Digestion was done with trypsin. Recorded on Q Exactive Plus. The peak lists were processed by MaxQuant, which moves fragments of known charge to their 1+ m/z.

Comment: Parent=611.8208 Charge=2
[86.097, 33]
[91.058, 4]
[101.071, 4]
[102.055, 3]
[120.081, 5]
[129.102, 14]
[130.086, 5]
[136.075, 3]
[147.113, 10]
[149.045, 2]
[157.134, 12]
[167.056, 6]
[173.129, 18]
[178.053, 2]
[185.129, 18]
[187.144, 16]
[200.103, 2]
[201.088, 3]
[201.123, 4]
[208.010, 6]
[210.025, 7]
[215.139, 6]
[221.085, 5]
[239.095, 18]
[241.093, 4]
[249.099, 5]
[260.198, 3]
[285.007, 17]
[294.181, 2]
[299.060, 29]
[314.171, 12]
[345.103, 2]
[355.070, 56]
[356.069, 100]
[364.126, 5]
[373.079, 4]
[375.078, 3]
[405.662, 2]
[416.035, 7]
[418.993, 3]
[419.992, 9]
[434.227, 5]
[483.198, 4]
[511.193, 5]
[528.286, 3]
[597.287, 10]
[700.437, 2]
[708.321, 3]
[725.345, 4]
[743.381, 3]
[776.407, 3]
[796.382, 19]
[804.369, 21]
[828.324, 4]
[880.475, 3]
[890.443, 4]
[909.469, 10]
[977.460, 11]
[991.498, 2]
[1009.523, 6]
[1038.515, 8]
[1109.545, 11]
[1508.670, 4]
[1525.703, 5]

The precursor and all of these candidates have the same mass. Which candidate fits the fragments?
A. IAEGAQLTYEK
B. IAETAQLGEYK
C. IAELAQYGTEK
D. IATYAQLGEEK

Answer: C
The counts of b and y ions that match are 6 for A, 6 for B, 10 for C and 4 for D.

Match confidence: 0.99
Annotated peaks: 86.097: Imm-L/I, 101.071: Imm-Q, 102.055: Imm-E, 129.102: y1-H2O, 130.086: y1-NH3, 136.075: Imm-Y, 147.113: y1, 157.134: a2, 185.129: b2, 314.171: b3, 434.227: y4, 597.287: y5, 708.321: y6-NH3, 725.345: y6, 796.382: y7, 909.469: y8, 1038.515: y9, 1109.545: y10